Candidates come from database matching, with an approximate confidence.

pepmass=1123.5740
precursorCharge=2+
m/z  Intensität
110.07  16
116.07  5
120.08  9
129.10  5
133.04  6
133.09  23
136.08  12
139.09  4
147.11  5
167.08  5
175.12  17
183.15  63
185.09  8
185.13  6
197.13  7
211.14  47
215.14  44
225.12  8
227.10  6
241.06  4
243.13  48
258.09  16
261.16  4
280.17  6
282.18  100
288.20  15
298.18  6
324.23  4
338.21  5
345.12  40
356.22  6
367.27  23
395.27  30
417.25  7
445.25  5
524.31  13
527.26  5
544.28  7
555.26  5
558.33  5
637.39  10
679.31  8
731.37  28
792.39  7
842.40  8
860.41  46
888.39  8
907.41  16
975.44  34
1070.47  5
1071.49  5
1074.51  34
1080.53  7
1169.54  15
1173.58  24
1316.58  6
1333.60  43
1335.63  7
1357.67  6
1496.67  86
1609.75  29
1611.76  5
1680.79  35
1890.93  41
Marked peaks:
- C(cam) immonium, 133.04
- Y immonium, 136.08
- y1, 175.12
- int IP-CO, 183.15
- int IA, 185.13
- int IP, 211.14
- a2, 215.14
- b2-H2O, 225.12
- b2, 243.13
- int PIA, 282.18
- y2, 288.20
- int IIP, 324.23
- b3-H2O, 338.21
- b3, 356.22
- int IPIA, 395.27
- y3, 417.25
- int PIAIY, 558.33
- b6, 637.39
- y6, 731.37
- y7-H2O, 842.40
- y7, 860.41
- y8, 975.44
- y9, 1074.51
- y10, 1173.58
- y11-NH3, 1316.58
- y11, 1333.60
- y12, 1496.67
- y13, 1609.75
- y14, 1680.79
- y16, 1890.93
Ranked matches:
1. EIIPIAIYC[Carbamidomethyl]VVDEGQEEIR | very strong
Calculated monoisotopic mass: 2245.1300 Da; Share of listed intensity explained: 73%; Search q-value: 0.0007; Organism: Spodoptera frugiperda; Residues the ladder does not order: E1-I2, P4-I5, G14-E16

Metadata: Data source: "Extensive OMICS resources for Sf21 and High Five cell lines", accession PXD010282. Species listed for the study: Spodoptera frugiperda and Trichoplusia ni. Proteolytic enzyme: trypsin. Fragment peaks have been charge-reduced to 1+ wherever their charge could be determined.